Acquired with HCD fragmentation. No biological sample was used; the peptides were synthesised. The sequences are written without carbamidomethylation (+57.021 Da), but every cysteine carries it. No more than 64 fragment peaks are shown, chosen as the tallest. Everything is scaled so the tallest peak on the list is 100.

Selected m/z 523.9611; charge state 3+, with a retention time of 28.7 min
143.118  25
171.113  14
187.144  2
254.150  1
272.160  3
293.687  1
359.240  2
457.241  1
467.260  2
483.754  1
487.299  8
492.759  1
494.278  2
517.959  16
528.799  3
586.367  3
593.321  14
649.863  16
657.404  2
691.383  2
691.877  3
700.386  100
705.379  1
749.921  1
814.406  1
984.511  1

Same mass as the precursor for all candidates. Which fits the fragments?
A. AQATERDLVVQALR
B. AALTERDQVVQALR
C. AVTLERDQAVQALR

Best fit: C

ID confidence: very strong, 99%
Interpreted peaks:
143.118  a2
171.113  b2
254.150  b3-H2O
272.160  b3
293.687  y5²⁺
359.240  y3
457.241  b8²⁺
467.260  y12³⁺
483.754  b9-H2O²⁺
487.299  y4
492.759  b9²⁺
517.959  precursor-H2O³⁺
528.799  y9²⁺
586.367  y5
593.321  y10²⁺
649.863  y11²⁺
657.404  y6
691.383  y12-H2O²⁺
691.877  y12-NH3²⁺
700.386  y12²⁺
749.921  y13²⁺
984.511  b9